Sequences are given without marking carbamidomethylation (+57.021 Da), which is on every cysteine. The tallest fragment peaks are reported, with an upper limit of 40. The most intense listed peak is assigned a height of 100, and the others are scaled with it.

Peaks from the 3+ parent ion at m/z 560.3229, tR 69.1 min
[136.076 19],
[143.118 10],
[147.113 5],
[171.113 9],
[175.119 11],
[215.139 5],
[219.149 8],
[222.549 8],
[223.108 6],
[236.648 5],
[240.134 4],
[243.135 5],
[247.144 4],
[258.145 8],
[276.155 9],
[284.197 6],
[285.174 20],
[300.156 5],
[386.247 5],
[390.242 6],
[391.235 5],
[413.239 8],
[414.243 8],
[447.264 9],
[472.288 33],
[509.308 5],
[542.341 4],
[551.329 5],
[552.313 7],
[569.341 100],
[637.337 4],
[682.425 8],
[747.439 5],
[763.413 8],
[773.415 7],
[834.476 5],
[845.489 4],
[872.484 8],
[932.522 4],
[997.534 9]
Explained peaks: {"y1": 175.12, "y4": 472.29, "y4^2": 236.65, "y5": 569.34, "y5^2": 285.17, "y6": 682.43, "y7": 845.49, "y8": 932.52, "b6": 747.44, "b7": 834.48, "b8": 997.53, "y5-H2O": 551.33, "y5-NH3": 552.31, "y7-H2O^2": 414.24, "int. TL": 215.14, "imm(Y)": 136.08}
Candidates:
- KKFETLSYLPPLSR (prob. 0.90)
Modified residues: none | Theoretical neutral mass: 1677.9454 Da | Precursor mass error: +0.9 ppm | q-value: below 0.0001 | From protein: Ribulose bisphosphate carboxylase small subunit, chloroplastic (RBCS, A0A151SXE5) | Position in protein: 68-81 | Organism: Cajanus cajan

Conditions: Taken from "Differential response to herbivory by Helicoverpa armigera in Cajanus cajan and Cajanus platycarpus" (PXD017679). The specimen is from Cajanus cajan. Recorded for this sample: material: leaf. Digestion of the proteins employed trypsin. What were the spectra measured on? Q Exactive HF.